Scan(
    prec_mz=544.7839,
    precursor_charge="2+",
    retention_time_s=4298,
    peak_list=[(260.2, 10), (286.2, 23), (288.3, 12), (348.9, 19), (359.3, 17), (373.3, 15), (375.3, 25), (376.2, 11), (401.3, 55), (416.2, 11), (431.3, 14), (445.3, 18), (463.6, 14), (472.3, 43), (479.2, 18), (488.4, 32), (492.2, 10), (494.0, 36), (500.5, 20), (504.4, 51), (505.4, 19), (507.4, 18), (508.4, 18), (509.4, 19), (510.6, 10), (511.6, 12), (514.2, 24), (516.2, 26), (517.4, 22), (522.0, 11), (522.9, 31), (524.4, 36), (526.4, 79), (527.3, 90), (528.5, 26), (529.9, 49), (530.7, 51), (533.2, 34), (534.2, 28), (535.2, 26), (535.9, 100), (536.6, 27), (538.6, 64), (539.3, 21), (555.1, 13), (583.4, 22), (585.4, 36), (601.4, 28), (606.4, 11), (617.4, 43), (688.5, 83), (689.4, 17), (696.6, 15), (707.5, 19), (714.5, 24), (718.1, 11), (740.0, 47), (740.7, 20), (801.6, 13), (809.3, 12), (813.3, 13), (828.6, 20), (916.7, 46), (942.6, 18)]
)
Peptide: (pyro)-QFAAALEDLK
Match probability: 99%
Share of listed intensity explained: 30%
Cleavages seen: 6 of 9
Protein match: Protein TANC2 (Tanc2, A2A690)
Location: 1340-1349
Measured neutral mass: 1087.553 Da
Explained peaks: 260.2 = y2, 373.3 = a4, 375.3 = y3, 401.3 = b4, 472.3 = b5, 504.4 = y4, 505.4 = y4 iso1, 535.9 = precursor-H2O²⁺, 585.4 = b6, 617.4 = y5, 688.5 = y6, 689.4 = y6 iso1, 714.5 = b7, 942.6 = b9

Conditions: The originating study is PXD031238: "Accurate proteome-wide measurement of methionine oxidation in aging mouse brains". Biological source: Mus musculus. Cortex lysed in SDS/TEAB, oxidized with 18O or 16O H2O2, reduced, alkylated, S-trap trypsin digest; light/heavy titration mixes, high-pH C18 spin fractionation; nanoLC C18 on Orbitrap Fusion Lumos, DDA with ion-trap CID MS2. Sample details: strain: C57BL/6; material: brain cortex. The digestion used trypsin. Instrument: Orbitrap Fusion Lumos; fragmentation: CID. Fragments were measured at unit resolution, so match them within 0.5 m/z.